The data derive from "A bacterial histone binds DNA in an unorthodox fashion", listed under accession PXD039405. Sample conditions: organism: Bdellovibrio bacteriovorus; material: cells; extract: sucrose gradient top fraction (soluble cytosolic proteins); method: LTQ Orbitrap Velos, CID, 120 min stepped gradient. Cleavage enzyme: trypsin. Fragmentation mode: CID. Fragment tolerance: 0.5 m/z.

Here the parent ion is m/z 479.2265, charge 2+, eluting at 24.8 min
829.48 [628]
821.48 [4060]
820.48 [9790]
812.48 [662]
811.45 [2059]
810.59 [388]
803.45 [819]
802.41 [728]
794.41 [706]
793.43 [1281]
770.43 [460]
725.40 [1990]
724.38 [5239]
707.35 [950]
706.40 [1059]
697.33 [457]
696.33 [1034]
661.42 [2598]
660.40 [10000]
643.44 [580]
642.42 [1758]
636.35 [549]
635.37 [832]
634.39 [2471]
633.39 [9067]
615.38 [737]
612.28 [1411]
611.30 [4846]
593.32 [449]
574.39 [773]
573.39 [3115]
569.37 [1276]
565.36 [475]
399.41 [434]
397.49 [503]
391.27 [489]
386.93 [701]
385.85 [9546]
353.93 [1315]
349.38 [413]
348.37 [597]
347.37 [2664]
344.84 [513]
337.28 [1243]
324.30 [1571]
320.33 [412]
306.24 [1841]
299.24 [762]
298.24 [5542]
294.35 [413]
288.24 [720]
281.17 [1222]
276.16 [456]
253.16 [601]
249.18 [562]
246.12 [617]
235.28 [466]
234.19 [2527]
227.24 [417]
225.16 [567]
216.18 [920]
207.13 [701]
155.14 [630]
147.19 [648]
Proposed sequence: HC[Carbamidomethyl]SPEISK
How sure: 0.99
Modified residues: carbamidomethylation on C2 | Monoisotopic mass: 956.4386 Da | Mass error: -0.1 ppm | Intensity explained: 61% | Bond coverage: 6 of 7 | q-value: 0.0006 | Measured neutral mass: 956.438 Da | Order not fixed by the main ion series: P4-E5
Labelled peaks: 147.19 [y1] | 216.18 [y2-H2O] | 234.19 [y2] | 281.17 [b2-NH3] | 298.24 [b2] | 306.24 [b5^2] | 347.37 [y3] | 573.39 [y5] | 574.39 [y5 M+1] | 593.32 [b5-H2O] | 611.30 [b5] | 612.28 [b5 M+1] | 642.42 [y6-H2O] | 660.40 [y6] | 661.42 [y6 M+1] | 706.40 [b6-H2O] | 724.38 [b6] | 725.40 [b6 M+1] | 793.43 [b7-H2O] | 794.41 [b7-H2O M+1] | 802.41 [y7-H2O] | 803.45 [y7-NH3] | 811.45 [b7] | 812.48 [b7 M+1] | 820.48 [y7] | 821.48 [y7 M+1]